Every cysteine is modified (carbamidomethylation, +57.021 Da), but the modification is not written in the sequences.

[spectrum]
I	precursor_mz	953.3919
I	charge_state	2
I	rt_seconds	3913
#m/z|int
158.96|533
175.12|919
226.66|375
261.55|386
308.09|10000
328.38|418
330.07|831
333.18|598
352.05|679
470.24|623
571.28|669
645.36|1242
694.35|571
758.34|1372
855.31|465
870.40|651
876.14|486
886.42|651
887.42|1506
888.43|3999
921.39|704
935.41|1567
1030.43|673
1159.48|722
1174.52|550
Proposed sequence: LGM[+15.9949]GQEDEDTQDTHGEK - 0.90
Mods: oxidation on M3
Calculated mass: 1904.7694 Da
Precursor mass error: -0.1 ppm
Protein match: Nexilin isoform X1 (nexn, A0AC58G827)
Residues: 389-405
Taxon: Danio rerio
Observed mass: 1904.769 Da
Labelled peaks: y3 = 333.18; y4 = 470.24; y5 = 571.28; p-CH4SO^2 = 921.39; y10 = 1159.48

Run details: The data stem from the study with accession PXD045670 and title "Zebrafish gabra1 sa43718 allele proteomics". Organism(s): Danio rerio. Conditions of this sample: material: whole brain homogenate. Cleavage enzyme: trypsin. Tandem mass spectra were obtained on Q Exactive.